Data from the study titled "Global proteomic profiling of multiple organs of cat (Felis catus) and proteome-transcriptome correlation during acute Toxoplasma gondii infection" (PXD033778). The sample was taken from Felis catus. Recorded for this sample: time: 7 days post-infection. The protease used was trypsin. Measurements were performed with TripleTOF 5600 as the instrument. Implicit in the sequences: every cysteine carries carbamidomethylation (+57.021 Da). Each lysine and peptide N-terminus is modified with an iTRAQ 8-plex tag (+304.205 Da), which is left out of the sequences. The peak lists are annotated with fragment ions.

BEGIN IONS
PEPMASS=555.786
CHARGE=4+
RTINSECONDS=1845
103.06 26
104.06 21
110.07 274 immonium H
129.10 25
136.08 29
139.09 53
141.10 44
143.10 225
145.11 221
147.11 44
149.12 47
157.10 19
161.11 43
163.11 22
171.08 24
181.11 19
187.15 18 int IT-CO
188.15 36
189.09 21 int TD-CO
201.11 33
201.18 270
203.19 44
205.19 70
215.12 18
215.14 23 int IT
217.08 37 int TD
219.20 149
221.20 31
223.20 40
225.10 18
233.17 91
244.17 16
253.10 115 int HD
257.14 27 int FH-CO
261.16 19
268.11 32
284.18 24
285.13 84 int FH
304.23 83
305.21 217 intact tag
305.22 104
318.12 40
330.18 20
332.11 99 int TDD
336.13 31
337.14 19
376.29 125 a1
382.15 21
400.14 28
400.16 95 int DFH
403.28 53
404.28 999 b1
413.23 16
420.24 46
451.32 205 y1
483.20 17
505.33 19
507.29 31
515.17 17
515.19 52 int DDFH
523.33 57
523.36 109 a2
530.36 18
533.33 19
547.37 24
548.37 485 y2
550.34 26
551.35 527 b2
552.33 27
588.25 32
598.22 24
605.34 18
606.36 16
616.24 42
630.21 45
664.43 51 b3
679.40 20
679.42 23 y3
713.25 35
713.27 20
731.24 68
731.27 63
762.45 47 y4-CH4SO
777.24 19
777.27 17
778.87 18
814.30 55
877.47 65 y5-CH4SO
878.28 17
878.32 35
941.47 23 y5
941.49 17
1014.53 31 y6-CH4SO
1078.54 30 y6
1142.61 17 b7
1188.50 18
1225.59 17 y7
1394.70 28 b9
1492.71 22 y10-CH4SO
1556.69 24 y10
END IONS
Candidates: {"VFITDDFHDM[Oxidation]MPK": "80%", "VFITDDFHDMM[Oxidation]PK": "15%"}
Localization is not certain.
From protein: Histidine kinase/HSP90-like ATPase domain-containing protein (HSP90B1, A0ABI7Y6C6)
Position in protein: 416-428
Protein's organism: Felis catus